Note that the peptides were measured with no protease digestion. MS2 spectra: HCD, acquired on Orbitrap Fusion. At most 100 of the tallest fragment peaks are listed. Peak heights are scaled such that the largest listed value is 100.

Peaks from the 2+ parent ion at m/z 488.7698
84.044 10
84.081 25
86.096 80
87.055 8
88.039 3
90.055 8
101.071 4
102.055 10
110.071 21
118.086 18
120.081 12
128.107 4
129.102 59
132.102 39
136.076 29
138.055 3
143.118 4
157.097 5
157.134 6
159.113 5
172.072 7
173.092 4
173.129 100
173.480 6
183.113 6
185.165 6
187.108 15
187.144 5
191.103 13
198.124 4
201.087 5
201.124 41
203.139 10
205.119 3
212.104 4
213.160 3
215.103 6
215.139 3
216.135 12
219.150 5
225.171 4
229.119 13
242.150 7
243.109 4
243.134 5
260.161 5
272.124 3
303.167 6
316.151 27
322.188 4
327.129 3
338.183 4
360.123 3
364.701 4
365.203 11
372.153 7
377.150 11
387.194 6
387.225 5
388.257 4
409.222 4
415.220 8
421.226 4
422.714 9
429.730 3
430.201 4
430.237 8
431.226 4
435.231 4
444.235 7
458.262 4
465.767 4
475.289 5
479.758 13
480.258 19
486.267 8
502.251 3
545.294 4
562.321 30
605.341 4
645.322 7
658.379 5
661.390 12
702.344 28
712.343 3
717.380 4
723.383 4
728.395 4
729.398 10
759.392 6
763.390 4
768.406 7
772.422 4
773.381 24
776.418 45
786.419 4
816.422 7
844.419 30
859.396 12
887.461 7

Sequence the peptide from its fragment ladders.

Since the precursor at m/z 488.7698 has charge 2+, its neutral mass is 975.525 Da.

Start at 19.018 (water plus a proton) and follow the y series from the C-terminus:
y1 132.102: +113.084 = L/I
y2 260.161: +128.059 = Q
y3 388.257: +128.096 = K
y4 475.289: +87.032 = S
y5 562.321: +87.032 = S
y6 661.390: +99.069 = V
y7 776.418: +115.028 = D
From the last y ion up to MH+: 200.11 = possibly L/I + S, or T + V (order not shown)

The b-ion series, read from the N-terminus, with a start of 1.007 (one proton):
b2 201.124: +200.117 = possibly L/I + S, or T + V (order not shown)
b3 316.151: +115.027 = D
b4 415.220: +99.069 = V
b5 502.251: +87.031 = S
b7 717.380: +215.129 = possibly K + S (order not shown)
Delta mass, final b ion to full peptide (MH+ minus water): 241.14 = possibly L/I + Q (order not shown)

Together the steps give [gap 200.117]DVSSKQL, with each open stretch written as its mass. Read L as L or I.

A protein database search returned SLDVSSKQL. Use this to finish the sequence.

200.117: SL, 200.116 by calculation
Calculated mass 975.524 Da; observed 975.525 Da.

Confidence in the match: 99%
Fragment annotation: 84.044: imm. Q-NH3, 84.081: imm. K-NH3, 86.096: imm. L/I, 88.039: imm. D, 101.071: imm. Q, 132.102: y1, 159.113: int. VS-CO, 173.129: a2, 183.113: b2-H2O, 187.108: int. VS, 198.124: int. SK-H2O, 201.124: b2, 215.103: int. DV, 216.135: int. SK, 229.119: int. LD, 242.150: y2-H2O, 243.134: y2-NH3, 260.161: y2, 303.167: int. SSK, 316.151: b3, 387.225: a4, 388.257: y3, 415.220: b4, 431.226: int. SSKQ, 458.262: y4-NH3, 475.289: y4, 480.258: prec-NH3++, 502.251: b5, 545.294: y5-NH3, 562.321: y5, 661.390: y6, 717.380: b7, 759.392: y7-NH3, 776.418: y7